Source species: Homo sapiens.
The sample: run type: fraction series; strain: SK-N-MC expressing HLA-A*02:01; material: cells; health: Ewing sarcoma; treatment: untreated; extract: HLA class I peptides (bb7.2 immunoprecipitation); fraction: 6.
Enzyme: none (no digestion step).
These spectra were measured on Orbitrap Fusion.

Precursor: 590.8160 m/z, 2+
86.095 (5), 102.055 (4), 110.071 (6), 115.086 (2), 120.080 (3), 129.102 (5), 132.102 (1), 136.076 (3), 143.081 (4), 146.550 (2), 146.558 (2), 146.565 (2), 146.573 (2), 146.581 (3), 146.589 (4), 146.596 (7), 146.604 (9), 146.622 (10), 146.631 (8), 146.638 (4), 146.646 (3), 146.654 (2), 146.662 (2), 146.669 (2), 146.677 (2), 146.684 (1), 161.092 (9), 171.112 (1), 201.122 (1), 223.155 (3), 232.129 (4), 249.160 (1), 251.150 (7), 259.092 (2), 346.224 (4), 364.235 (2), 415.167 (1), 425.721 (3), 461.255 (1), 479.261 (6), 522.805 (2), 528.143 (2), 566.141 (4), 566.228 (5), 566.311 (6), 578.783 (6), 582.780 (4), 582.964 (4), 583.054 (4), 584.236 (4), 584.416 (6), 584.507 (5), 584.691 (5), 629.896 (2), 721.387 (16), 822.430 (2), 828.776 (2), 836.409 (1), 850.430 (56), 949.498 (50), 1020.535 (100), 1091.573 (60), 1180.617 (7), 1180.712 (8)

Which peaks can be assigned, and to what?
1020.535 -> b9; 1091.573 -> b10; 850.430 -> b7; 949.498 -> b8; 721.387 -> b6; 161.092 -> y2; 1180.617 -> precursor; 251.150 -> b2; 479.261 -> b4; 110.071 -> imm(H); 86.095 -> imm(L/I); 143.081 -> y2-18; 232.129 -> y3; 102.055 -> imm(E); 346.224 -> b3-18; 223.155 -> a2; 425.721 -> b7^2+; 822.430 -> a7; 364.235 -> b3; 259.092 -> internal EE; 461.255 -> b4-18; 171.112 -> internal VA

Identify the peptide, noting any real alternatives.
1) HLLDLEEVAAA [confident]

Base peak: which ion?
The ion b9 gives the peak at m/z 1020.535; it corresponds to the first 9 residues (HLLDLEEVA), charge 1+.

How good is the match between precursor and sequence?
Expected m/z 590.8141; deviation +3.3 ppm.

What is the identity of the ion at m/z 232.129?
m/z 232.129 corresponds to y3, i.e. the last 3 residues (AAA), charge 1+.